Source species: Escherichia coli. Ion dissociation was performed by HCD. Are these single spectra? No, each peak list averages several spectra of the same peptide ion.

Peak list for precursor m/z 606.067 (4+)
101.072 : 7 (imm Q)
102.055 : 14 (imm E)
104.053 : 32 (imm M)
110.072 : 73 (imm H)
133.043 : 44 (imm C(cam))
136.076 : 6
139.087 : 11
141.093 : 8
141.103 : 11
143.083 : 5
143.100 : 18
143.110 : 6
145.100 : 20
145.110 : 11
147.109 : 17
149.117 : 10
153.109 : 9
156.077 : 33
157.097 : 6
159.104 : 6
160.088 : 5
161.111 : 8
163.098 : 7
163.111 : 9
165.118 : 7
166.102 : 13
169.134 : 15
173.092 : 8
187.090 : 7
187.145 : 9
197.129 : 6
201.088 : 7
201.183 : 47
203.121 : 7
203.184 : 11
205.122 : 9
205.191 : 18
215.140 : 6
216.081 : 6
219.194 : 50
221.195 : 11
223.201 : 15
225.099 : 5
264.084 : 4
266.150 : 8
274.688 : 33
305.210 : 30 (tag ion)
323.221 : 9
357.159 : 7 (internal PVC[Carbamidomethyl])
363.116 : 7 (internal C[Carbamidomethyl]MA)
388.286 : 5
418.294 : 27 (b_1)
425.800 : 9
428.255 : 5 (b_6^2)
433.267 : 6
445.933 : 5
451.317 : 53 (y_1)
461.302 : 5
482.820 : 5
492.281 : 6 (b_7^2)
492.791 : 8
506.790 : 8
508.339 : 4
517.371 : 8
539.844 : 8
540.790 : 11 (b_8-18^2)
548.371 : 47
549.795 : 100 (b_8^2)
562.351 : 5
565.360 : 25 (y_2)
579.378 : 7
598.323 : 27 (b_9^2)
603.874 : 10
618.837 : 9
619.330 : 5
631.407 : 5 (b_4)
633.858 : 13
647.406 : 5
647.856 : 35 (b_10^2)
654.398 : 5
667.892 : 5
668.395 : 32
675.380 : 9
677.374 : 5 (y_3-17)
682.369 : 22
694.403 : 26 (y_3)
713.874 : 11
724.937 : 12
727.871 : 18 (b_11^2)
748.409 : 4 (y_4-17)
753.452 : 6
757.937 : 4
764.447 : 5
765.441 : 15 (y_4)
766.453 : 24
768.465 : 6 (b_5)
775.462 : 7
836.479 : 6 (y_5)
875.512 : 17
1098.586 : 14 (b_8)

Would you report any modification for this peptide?
Yes; an iTRAQ 8-plex tag on the N-terminus, carbamidomethylation on C11 and an iTRAQ 8-plex tag on K17.

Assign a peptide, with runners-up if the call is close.
1. [iTRAQ8plex]-IVGGHSQDPVC[Carbamidomethyl]MAAENK[iTRAQ8plex] | 99%

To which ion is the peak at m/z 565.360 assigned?
The peak at m/z 565.360 comes from y_2, that is, the last 2 residues (NK), charge 1+.

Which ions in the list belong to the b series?
b1, b4, b5, b6, b7, b8, b9, b10 and b11.

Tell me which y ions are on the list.
y1, y2, y3, y4 and y5.